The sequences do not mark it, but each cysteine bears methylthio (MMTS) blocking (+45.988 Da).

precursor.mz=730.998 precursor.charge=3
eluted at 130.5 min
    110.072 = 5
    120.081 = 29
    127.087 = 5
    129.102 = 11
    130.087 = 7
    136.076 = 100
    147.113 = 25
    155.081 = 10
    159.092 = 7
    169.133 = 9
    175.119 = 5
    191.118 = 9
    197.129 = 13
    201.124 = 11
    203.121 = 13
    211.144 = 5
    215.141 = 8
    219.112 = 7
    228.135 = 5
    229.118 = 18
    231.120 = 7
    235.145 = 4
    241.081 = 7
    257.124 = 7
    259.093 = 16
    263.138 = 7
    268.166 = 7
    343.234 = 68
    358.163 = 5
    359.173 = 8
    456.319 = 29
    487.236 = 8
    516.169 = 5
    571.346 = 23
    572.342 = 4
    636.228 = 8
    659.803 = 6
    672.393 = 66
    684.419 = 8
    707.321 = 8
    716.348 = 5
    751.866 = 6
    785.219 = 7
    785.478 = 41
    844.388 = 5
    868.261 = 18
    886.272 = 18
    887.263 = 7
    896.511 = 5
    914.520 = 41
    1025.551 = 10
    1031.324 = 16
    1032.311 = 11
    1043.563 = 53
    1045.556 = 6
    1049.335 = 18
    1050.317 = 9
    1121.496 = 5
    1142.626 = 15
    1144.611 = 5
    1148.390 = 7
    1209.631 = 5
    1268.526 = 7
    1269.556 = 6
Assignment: MVQQCCTYVEEITDLPVK (0.99)
Mods: only the fixed ones
Monoisotopic mass: 2189.9539 Da
Share of listed intensity explained: 80%
Backbone bonds with an ion: 15 of 17
Observed mass: 2189.972 Da
Residues whose order the peaks leave open: M1-V2, P16-V17
Peak assignments: 129.10 y(1)-H2O | 130.09 y(1)-NH3 | 136.08 immonium Y | 147.11 y(1) | 169.13 internal PV-CO | 197.13 internal PV | 201.12 internal VE-CO | 203.12 a(2) | 211.14 internal LP | 215.14 internal IT | 228.14 internal VQ | 229.12 internal VE | 231.12 b(2) | 235.15 internal YV-CO | 241.08 internal EE-H2O | 257.12 internal QQ | 259.09 internal EE | 263.14 internal YV | 343.23 y(3) | 358.16 internal VEE | 359.17 b(3) | 456.32 y(4) | 487.24 b(4) | 571.35 y(5) | 636.23 b(5) | 672.39 y(6) | 785.22 b(6) | 785.48 y(7) | 868.26 b(7)-H2O | 886.27 b(7) | 896.51 y(8)-H2O | 914.52 y(8) | 1025.55 y(9)-H2O | 1031.32 b(8)-H2O | 1032.31 b(8)-NH3 | 1043.56 y(9) | 1049.34 b(8) | 1142.63 y(10) | 1148.39 b(9)

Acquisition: Source organism: Rattus norvegicus. Protein cleavage by trypsin. MS/MS on Orbitrap Exploris 480, fragmentation by HCD.